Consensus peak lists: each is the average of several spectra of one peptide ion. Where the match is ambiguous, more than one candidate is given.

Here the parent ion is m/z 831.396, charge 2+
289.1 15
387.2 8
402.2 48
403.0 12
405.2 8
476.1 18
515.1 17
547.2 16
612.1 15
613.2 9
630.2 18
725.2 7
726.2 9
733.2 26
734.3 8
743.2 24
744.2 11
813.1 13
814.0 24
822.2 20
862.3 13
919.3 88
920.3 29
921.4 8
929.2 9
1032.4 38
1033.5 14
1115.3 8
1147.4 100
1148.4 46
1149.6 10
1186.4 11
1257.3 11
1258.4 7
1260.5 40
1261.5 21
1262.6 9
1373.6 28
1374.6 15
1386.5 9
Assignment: C(cam)QLIDLGEWAAEEK
Confidence in the match: 99%
PTMs: carbamidomethylation on C1
Formula: C72H112N18O25S
Theoretical neutral mass: 1660.7767 Da
Bonds covered: 11 of 13
Organism: Escherichia coli
Order taken from the database: C1-Q2, E13-K14
Identified fragments: y10 at 1147.4; y8 at 919.3; b3 at 402.2; y10 M+1 at 1148.4; y11 at 1260.5; y9 at 1032.4; y8 M+1 at 920.3; y12 at 1373.6; y6 at 733.2; b6 at 743.2; y11 M+1 at 1261.5; parent-H2O(2+) at 822.2; y4 at 476.1; b5 at 630.2; b4 at 515.1; y5 at 547.2; b2 at 289.1; y12 M+1 at 1374.6; b5-H2O at 612.1; y9 M+1 at 1033.5; y7 at 862.3; b6 M+1 at 744.2; b10 at 1186.4; b8 at 929.2; b6-NH3 at 726.2; b12 at 1386.5; b9 at 1115.3; y6 M+1 at 734.3; y3 at 405.2; b6-H2O at 725.2

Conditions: The sample was prepared from Escherichia coli. MS2 fragmentation method: CID. Fragment tolerance: 0.5 m/z.